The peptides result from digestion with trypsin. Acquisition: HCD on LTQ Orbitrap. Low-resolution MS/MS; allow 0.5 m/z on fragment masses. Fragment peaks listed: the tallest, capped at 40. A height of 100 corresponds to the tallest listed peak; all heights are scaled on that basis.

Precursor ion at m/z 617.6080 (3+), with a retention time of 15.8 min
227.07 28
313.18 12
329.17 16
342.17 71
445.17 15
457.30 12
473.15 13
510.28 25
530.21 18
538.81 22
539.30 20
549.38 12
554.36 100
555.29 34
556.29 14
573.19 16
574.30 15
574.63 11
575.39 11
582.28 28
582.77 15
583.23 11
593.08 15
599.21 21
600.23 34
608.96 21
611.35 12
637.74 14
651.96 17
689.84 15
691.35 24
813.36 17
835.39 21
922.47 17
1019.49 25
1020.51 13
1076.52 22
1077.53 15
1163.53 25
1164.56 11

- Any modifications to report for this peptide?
  Negative.

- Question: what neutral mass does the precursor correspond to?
  1849.802 Da = 3 × (m/z − 1.00728).

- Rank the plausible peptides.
  1) PEDMSQSGPSGSHPQGPR 0.99

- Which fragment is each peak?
  227.07 → b2+
329.17 → y3+
342.17 → b3+
445.17 → a4+
457.30 → y4+
473.15 → b4+
510.28 → y10++
538.81 → y11++
554.36 → y5+
555.29 → y5+ M+1
582.28 → y12++
689.84 → y14++
691.35 → y6+
813.36 → y16++
835.39 → y8+
922.47 → y9+
1019.49 → y10+
1020.51 → y10+ M+1
1076.52 → y11+
1077.53 → y11+ M+1
1163.53 → y12+
1164.56 → y12+ M+1

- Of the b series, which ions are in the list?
  b2, b3 and b4.

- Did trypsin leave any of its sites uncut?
  None were missed.